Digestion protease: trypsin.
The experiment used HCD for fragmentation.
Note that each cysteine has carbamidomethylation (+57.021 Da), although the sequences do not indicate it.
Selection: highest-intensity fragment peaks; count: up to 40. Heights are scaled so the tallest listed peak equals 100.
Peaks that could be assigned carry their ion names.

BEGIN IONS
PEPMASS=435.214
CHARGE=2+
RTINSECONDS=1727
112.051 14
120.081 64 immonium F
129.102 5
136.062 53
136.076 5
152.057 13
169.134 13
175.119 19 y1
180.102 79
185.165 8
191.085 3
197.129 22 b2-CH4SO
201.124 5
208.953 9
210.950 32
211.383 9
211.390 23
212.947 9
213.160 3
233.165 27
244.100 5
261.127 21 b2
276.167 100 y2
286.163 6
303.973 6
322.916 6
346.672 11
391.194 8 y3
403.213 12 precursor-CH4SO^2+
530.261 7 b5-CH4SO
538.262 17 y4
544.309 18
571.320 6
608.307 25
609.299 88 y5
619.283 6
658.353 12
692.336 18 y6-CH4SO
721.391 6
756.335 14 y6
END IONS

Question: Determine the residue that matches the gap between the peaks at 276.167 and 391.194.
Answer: Gap of 115.027 observed, consistent with residue mass 115.027 for aspartate (D).

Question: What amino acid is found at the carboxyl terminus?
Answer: It is arginine (R).

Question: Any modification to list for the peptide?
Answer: Yes, it has oxidation on M2.

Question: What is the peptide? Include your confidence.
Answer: LM(+15.99)AFDTR
ID confidence: 99%